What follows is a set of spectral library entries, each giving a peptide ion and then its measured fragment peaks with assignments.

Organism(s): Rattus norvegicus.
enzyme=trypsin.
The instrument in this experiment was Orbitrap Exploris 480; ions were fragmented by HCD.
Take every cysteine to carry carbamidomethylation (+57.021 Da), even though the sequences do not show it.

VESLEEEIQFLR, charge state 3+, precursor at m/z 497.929
120.081: 83 = Imm-F
127.459: 78
173.130: 130
175.119: 165 = y1
201.122: 166 = a2
205.098: 84
223.108: 218
229.119: 132 = b2
261.846: 80
316.153: 155 = b3
330.457: 91
388.139: 122 = EEE internal
411.224: 105 = b4-H2O
435.271: 493 = y3
545.318: 98 = y4-H2O
546.306: 237 = y4-NH3
547.314: 299
548.324: 190
563.328: 1000 = y4
670.312: 112
676.412: 326 = y5
732.183: 107
769.410: 207
789.419: 118
Probability correct: 0.99

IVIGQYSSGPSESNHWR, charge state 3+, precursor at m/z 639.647
118.835: 60
120.081: 58
121.718: 43
129.232: 47
136.075: 116 = Imm-Y
169.060: 92
175.119: 185 = y1
182.903: 53
185.164: 1000 = a2
185.185: 73
186.087: 220 = GQ internal
187.144: 111
213.160: 608 = b2
223.108: 54 = YS-CO internal
247.108: 79
251.105: 63 = YS internal
299.171: 323 = IGQ internal
304.125: 68
331.143: 47
332.123: 59
349.150: 134 = GQY internal
361.199: 210 = y2
410.213: 93
418.271: 52
449.695: 60 = y7-NH3++
498.255: 116 = y3
506.731: 294 = y8++
525.277: 367
526.737: 50 = y9-NH3++
535.246: 275 = y9++
541.259: 602
568.320: 57
578.757: 290 = y10++
612.296: 133 = y4
613.278: 117 = y11-H2O++
622.276: 346 = y11++
623.299: 59
682.310: 58 = y5-NH3
695.305: 84 = y12-NH3++
699.329: 467 = y5
703.809: 387 = y12++
731.410: 64
750.323: 93
758.839: 103 = y13-H2O++
759.335: 187 = y13-NH3++
759.827: 148
779.330: 60
787.840: 127 = y14-NH3++
788.332: 100
796.343: 311 = y14++
828.383: 155 = y6
829.373: 91
844.894: 68
846.437: 173
852.894: 200 = y15++
915.399: 249 = y7
916.413: 138
994.467: 65 = y8-H2O
1000.507: 128
1012.456: 703 = y8
1064.515: 111
1069.477: 763 = y9
1156.515: 657 = y10
1207.554: 97
1227.513: 57
1242.727: 58
1243.548: 712 = y11
1406.613: 317 = y12
1591.698: 54 = y14
Probability correct: 0.99